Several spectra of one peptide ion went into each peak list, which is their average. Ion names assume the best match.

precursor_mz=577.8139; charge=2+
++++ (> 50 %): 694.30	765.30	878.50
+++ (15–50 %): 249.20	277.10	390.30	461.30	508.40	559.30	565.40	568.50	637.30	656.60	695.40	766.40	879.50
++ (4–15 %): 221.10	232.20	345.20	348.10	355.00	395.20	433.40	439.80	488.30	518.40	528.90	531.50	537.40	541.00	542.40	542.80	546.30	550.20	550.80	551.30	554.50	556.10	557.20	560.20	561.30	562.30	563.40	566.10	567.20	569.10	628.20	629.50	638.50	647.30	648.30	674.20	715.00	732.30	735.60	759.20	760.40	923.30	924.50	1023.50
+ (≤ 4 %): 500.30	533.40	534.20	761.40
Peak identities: 232.20 y2 +GR, 395.20 y3 +Y, 508.40 y4 +I, 637.30 y5 +E, 694.30 y6 +G, 765.30 y7 +A, 878.50 y8 +L, 439.80 y8++, 277.10 b2 +YL, 390.30 b3 +L, 461.30 b4 +A, 518.40 b5 +G, 647.30 b6 +E, 500.30 b5-H2O, 249.20 a2, 568.50 parent-H2O++, 648.30 b6 M+1, 695.40 y6 M+1, 766.40 y7 M+1, 879.50 y8 M+1
Top hit: YLLAGEIYGR (99%)
Modified residues: none | Elemental formula: C54H83N13O15 | Calculated monoisotopic mass: 1153.6132 Da | Matched intensity: 60% | Protein's organism: Schizosaccharomyces pombe | Order not shown by the fragments: Y1-L2, G9-R10

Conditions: Taxonomy: Schizosaccharomyces pombe. Tandem mass spectra were obtained by CID. Fragment m/z values are accurate only to about 0.5.